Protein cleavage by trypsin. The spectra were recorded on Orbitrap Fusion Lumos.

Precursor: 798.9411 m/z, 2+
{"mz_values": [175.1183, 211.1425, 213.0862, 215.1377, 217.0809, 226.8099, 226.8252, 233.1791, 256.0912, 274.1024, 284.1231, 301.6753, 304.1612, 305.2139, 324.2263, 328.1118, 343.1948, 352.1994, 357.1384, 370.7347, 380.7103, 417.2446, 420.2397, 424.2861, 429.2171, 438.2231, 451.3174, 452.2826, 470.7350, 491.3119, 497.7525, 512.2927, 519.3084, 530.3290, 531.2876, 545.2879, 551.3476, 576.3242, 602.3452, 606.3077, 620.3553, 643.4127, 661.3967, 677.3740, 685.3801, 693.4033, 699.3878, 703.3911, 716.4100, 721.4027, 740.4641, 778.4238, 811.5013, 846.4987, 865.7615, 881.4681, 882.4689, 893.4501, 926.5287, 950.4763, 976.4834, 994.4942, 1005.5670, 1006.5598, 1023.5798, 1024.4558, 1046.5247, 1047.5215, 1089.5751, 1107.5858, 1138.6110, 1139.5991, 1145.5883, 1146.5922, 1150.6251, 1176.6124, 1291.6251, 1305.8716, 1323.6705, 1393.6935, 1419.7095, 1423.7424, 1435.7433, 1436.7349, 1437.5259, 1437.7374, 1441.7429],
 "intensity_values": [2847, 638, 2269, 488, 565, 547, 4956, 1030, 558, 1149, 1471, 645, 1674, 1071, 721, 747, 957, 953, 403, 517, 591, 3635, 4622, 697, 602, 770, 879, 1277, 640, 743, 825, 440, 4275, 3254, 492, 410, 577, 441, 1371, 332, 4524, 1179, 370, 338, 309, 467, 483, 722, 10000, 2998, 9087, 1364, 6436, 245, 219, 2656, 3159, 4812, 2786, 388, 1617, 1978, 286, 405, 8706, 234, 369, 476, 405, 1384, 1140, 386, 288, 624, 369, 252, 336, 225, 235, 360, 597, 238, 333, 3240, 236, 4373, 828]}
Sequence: [TMTpro]-FVTNDPMTLVR [95%]
PTMs: a TMTpro tag on the N-terminus; Formula: C65[13C]7H118N16[15N]2O20S; Calculated monoisotopic mass: 1595.8666 Da; Mass error: +0.7 ppm; Intensity explained: 16%; Backbone bonds with an ion: 5 of 10; Stretches of unproven order: T3-D5, P6-L9
Peak labels: 716.41 y6, 175.12 y1, 881.47 b5, 452.28 b1, 305.21 cleaved tag, 424.29 a1, 301.68 y5-17^2, 551.35 b2, 699.39 y6-17, 1047.52 y9 M+1, 1046.52 y9, 1145.59 y10, 1323.67 b9